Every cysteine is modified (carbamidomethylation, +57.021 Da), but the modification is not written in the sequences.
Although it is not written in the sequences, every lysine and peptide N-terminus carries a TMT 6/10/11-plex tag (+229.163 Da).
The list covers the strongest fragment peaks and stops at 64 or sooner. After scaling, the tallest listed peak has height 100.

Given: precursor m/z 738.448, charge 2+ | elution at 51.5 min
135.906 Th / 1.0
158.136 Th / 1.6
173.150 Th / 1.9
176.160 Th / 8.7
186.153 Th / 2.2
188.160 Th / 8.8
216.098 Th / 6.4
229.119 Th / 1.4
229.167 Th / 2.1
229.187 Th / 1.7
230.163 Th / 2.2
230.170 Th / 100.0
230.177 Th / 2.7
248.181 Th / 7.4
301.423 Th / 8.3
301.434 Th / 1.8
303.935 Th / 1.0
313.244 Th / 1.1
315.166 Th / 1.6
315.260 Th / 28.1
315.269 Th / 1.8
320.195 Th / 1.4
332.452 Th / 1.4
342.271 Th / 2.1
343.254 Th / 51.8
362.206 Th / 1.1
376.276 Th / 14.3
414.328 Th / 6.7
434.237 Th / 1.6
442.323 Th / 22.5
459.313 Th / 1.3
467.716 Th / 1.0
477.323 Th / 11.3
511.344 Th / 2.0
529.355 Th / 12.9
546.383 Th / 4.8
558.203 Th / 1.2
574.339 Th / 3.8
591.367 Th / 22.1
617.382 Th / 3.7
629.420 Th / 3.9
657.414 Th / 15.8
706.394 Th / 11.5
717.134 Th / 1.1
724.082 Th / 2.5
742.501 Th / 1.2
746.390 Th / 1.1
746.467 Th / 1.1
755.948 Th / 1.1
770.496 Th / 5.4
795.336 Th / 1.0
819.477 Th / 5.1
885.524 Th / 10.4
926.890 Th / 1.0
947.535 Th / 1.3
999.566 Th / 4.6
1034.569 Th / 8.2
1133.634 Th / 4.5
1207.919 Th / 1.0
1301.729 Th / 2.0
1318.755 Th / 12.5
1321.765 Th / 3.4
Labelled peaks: y1 at 376.276, y2 at 477.323, y3 at 591.367, y4 at 706.394, y5 at 819.477, y6 at 947.535, y7 at 1034.569, y8 at 1133.634, b1 at 343.254, b2 at 442.323, b3 at 529.355, b4 at 657.414, b5 at 770.496, b6 at 885.524, b7 at 999.566, y2-H2O at 459.313, y3-NH3 at 574.339, b3-H2O at 511.344, a1 at 315.260, a2 at 414.328, a4 at 629.420, a5 at 742.501, int(SQ) at 216.098, int(ID) at 229.119, int(VSQ) at 315.166, intact tag at 230.170
Proposed peptide: LVSQIDNTK
How sure: 0.99
PTMs: only the fixed ones | Elemental formula: C59[13C]8H116N14[15N]2O20 | Theoretical neutral mass: 1474.8761 Da | Organism: Mus musculus | Precursor neutral mass: 1474.881 Da | Residues the ladder does not order: none

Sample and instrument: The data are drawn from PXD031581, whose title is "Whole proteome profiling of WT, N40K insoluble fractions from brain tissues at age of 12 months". In terms of species, the sample is from Mus musculus. Sample conditions: run type: fraction series; material: hippocampus; time: 12 months of age; extract: RIPA-insoluble fraction (8 M urea, 2% SDS); tmt mix: wild type and N40K transgenic; fraction: 15. The protein sample was treated with trypsin for digestion. Instrument and fragmentation method: Q Exactive HF, HCD.